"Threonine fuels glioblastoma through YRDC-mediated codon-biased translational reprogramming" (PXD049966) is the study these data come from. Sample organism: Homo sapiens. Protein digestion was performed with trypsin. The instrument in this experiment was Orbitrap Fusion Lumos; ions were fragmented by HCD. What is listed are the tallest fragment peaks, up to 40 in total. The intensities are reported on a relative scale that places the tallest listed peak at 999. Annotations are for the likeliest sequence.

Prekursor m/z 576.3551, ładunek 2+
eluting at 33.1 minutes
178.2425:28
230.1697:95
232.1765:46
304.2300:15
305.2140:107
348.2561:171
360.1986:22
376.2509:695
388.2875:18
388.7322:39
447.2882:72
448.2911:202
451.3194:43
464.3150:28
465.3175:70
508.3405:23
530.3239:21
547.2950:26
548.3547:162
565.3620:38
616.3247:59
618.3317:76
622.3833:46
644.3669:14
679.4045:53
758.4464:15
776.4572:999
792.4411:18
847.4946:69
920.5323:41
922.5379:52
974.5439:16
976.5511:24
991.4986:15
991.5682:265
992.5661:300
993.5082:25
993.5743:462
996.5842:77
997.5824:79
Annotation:
305.2140 → whole tag
348.2561 → a1+
376.2509 → b1+
388.7322 → y6++
451.3194 → y1+
508.3405 → y2+
530.3239 → b3+
565.3620 → y3+
622.3833 → y4+
644.3669 → b5+
679.4045 → y5+
776.4572 → y6+
Candidates:
1. [+304.2071]-APGGGGK[+304.2071] (secure, 99%)
Modifications: a TMTpro tag on the N-terminus and a TMTpro tag on K7
Calculated monoisotopic mass: 1150.6956 Da
Error: +0.1 ppm
Bonds covered: 6 of 6
Protein match: LIM and SH3 domain protein 1 (LASP1, Q14847)
Protein positions: 199-205
Organism: Homo sapiens
Neutral mass: 1150.696 Da
Specificity: one end was not made by the enzyme